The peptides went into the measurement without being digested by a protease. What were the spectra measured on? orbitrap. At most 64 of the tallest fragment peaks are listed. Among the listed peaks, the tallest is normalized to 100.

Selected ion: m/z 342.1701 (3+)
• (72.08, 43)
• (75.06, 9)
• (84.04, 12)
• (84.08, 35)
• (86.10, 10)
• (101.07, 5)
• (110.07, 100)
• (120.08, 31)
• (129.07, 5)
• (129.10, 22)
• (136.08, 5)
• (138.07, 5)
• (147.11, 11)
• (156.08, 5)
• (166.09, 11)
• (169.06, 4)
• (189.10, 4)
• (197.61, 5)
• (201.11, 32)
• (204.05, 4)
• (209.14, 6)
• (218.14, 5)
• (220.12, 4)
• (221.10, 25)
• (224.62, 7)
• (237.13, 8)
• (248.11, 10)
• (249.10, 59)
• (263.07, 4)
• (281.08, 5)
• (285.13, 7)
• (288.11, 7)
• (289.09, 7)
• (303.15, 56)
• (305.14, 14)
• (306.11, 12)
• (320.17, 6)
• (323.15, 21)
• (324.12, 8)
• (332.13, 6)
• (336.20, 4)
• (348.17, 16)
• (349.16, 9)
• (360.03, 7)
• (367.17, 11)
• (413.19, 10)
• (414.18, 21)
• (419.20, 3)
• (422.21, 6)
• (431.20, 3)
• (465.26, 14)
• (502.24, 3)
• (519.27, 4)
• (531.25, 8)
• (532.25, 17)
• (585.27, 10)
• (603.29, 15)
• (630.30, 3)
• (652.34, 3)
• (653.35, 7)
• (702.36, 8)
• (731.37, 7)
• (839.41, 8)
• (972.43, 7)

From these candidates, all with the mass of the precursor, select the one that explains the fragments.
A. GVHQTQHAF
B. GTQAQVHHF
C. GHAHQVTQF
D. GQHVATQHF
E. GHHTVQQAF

D, peptide GQHVATQHF. b and y ions with a match: 4 for A, 2 for B, 3 for C, 9 for D and 1 for E.

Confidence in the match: 99%
Peak labels: 166.09 -> y1, 303.15 -> y2, 431.20 -> y3, 532.25 -> y4, 603.29 -> y5, 702.36 -> y6, 839.41 -> y7, 323.15 -> b3, 422.21 -> b4, 285.13 -> y2-H2O, 413.19 -> y3-H2O, 414.18 -> y3-NH3, 585.27 -> y5-H2O, 169.06 -> b2-NH3, 305.14 -> b3-H2O, 306.11 -> b3-NH3, 209.14 -> int HV-CO, 237.13 -> int HV, 349.16 -> int TQH-H2O, 367.17 -> int TQH, 72.08 -> immonium V, 84.04 -> immonium Q-NH3, 101.07 -> immonium Q, 110.07 -> immonium H, 120.08 -> immonium F